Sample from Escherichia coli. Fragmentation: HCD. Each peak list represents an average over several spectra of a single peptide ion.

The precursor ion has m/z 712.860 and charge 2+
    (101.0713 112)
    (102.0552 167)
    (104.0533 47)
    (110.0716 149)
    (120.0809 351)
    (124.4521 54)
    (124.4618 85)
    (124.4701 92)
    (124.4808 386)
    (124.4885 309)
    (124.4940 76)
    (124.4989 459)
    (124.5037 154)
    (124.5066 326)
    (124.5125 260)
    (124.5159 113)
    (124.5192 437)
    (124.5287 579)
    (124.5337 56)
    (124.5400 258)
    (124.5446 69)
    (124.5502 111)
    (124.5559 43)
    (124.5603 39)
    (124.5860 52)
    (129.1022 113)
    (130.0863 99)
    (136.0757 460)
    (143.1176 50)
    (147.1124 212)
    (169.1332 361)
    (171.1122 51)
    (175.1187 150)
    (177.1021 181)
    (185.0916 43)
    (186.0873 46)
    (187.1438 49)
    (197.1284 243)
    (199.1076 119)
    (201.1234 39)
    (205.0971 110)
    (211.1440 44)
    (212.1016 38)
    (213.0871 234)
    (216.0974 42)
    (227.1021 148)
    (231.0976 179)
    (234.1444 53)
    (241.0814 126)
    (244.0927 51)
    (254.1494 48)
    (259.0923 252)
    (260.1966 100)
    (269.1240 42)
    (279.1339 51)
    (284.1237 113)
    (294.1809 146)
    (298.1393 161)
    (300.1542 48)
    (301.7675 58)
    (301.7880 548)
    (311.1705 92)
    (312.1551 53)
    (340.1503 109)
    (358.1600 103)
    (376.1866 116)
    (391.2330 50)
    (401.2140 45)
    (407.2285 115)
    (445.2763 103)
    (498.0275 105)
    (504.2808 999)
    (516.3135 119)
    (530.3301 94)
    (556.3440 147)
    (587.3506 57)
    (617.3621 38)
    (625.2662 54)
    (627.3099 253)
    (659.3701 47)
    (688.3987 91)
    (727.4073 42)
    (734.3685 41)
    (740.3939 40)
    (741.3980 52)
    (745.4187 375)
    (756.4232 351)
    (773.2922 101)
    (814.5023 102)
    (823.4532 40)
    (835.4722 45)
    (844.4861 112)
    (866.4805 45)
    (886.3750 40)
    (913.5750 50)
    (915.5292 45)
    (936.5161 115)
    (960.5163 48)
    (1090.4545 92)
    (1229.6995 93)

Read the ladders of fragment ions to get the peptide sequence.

In neutral form, the 2+ precursor at m/z 712.860 has a mass of 1423.705 Da.

The y-ion series, read from the C-terminus, with a start of 19.018 (water plus a proton):
y1 147.1124: +128.0946 = K
y3 407.2285: +260.1161 = possibly L/I + M(+15.99), or P + Y (order not shown)
y4 504.2808: +97.0523 = P
y5 617.3621: +113.0813 = L/I
y7 835.4722: +218.1101 = possibly A + F (order not shown)
y8 936.5161: +101.0439 = T
Subtract the last y ion from the whole peptide (MH+): 488.20 = an unresolved gap

Reading the b ions from the N-terminus, with a proton (1.007) as the start:
b2 259.0923: +258.0850 = a mass that would fit E + E
b3 358.1600: +99.0677 = V

b 358.1600 plus y 936.5161 differs from the neutral mass plus two protons by 131.04 = M

These singly charged ions give only part of the sequence: (258.0850 Da)VMT(218.1101 Da)LP(260.1161 Da)K. Any L could be I.

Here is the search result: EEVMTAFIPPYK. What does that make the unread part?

- EE: calculated 258.085, observed 258.0850
- AF: calculated 218.106, observed 218.1101
- PY: calculated 260.116, observed 260.1161
Calculated mass 1423.706 Da; observed 1423.705 Da.

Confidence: 99%
Fragment ions: 504.28 y4 | 136.08 imm. Y | 120.08 imm. F | 259.09 b2 | 147.11 y1 | 231.10 a2 | 102.06 a1 | 241.08 b2-H2O | 407.23 y3 | 936.52 y8 | 129.10 y1-H2O | 340.15 b3-H2O | 358.16 b3 | 130.09 y1-NH3 | 104.05 imm. M | 835.47 y7 | 617.36 y5